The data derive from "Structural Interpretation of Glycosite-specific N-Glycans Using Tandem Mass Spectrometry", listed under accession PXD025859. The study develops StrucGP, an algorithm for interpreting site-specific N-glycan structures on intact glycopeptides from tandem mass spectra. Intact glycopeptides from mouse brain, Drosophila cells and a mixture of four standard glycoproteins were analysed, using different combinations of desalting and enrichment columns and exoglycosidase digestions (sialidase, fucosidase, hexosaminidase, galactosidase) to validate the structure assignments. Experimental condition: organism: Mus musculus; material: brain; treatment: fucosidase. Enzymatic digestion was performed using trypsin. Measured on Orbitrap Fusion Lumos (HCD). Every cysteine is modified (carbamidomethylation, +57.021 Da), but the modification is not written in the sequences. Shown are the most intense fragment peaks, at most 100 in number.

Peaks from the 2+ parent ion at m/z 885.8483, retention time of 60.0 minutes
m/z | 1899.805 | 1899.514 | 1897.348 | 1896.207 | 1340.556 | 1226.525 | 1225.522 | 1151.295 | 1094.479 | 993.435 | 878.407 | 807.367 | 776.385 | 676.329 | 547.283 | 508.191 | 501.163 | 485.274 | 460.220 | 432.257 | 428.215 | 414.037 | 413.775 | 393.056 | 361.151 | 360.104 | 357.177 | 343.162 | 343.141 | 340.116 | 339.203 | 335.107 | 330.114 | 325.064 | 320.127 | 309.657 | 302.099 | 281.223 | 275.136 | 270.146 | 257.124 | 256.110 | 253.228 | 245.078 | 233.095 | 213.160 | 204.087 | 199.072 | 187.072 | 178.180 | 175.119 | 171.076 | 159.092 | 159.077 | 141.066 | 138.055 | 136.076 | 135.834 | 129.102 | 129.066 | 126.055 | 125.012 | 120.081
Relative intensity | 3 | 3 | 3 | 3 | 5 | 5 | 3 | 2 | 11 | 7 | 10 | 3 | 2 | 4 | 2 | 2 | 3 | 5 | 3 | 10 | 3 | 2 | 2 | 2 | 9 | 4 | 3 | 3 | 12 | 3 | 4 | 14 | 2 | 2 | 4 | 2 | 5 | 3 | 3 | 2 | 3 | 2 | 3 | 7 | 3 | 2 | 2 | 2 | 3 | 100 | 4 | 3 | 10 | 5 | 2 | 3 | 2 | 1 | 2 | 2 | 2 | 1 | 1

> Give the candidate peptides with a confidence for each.
GEDEDMTDAMEDASVR (confident, 99%)

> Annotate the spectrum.
159.077 (a2), 175.119 (y1), 187.072 (b2), 302.099 (b3), 360.104 (int. DED), 432.257 (y4), 547.283 (y5), 676.329 (y6), 807.367 (y7), 878.407 (y8), 993.435 (y9), 1094.479 (y10), 1225.522 (y11), 1226.525 (y11 isotope), 1340.556 (y12)

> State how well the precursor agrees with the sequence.
+5.7 ppm, based on a calculated m/z of 885.8433.

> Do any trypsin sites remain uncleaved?
Missed sites: 0.